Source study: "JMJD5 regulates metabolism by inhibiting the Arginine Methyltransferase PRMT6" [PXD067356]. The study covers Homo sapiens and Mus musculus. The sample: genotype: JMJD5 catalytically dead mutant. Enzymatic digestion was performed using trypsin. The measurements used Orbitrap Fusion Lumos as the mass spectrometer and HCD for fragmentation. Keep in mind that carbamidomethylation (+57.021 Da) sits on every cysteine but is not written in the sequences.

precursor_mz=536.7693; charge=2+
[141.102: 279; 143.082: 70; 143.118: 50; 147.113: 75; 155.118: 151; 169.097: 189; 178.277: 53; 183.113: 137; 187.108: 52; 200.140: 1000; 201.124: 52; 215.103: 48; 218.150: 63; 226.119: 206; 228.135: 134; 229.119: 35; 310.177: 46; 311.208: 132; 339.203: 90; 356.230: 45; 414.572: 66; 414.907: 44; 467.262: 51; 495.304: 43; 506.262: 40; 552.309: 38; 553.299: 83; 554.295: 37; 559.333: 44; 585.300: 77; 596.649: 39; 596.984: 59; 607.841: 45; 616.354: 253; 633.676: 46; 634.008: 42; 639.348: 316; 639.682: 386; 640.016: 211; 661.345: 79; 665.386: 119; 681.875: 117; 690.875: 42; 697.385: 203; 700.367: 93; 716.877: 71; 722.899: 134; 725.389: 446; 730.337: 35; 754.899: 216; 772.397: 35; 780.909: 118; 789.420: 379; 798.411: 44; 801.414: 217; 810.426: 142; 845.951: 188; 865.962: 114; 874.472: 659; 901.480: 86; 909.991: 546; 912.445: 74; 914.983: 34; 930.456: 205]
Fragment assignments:
147.113,y1
310.177,y2
553.299,y5
700.367,y6
801.414,y7
930.456,y8
143.082,b1
912.445,y8-H2O
Possible peptides: {"[+43.0058]-VETFSGVYK": 0.40}
Measured neutral mass: 1071.524 Da